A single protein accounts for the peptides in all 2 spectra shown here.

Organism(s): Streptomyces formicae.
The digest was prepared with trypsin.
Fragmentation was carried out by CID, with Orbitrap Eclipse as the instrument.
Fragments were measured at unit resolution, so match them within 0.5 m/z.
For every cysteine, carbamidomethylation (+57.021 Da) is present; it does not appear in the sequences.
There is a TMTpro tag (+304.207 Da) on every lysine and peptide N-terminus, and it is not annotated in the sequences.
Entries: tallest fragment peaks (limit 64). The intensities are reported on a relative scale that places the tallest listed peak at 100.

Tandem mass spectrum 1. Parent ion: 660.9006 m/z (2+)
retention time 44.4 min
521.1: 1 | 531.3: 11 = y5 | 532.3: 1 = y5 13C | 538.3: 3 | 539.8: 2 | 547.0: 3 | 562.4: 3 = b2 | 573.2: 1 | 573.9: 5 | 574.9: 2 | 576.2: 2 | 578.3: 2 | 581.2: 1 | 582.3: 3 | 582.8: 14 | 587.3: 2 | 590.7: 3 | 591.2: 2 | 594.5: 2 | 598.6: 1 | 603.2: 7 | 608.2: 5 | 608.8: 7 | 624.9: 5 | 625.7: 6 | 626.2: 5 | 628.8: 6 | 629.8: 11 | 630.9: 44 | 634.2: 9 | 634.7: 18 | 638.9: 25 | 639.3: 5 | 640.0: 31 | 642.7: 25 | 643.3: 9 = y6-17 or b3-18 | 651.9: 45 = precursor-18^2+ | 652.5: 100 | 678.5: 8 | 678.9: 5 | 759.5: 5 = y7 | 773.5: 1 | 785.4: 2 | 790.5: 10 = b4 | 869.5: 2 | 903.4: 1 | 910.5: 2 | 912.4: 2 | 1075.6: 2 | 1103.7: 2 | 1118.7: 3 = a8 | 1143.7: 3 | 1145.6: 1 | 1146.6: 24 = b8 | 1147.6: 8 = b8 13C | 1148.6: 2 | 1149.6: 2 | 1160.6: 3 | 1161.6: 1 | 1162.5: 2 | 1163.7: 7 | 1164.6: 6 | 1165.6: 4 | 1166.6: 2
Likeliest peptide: TRVELTAAR (confidence 95%)

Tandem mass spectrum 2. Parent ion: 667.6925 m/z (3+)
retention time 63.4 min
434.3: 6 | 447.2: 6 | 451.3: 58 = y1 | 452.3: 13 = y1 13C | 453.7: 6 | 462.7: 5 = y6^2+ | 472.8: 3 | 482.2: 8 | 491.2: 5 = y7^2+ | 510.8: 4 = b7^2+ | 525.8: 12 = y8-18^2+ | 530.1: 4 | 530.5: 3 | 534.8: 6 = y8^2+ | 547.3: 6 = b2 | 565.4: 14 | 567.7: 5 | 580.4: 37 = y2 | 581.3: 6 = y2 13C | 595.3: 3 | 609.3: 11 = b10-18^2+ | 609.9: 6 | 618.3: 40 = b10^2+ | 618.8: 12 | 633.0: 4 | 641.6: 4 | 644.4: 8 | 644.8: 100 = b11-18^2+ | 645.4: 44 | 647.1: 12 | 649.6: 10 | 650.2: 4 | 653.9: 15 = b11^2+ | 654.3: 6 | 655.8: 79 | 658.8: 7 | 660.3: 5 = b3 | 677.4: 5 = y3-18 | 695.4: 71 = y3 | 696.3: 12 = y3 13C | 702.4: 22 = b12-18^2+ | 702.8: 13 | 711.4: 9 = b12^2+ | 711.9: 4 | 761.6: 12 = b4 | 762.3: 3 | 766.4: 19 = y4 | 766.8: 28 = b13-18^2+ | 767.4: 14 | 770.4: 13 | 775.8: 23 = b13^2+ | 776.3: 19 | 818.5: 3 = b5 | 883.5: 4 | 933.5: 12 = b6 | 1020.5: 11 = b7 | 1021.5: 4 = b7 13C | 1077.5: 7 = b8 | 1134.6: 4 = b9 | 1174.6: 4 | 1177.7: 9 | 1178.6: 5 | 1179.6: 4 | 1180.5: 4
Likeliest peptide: LELTGDSGGTADEK (confidence 99%)

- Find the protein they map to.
  Viral protein TPX (KY5_3329c, A0A291QA24).

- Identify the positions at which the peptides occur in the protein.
  LELTGDSGGTADEK (452-465), TRVELTAAR (561-569).

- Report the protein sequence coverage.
  Out of 977 residues, 23; that is 2%.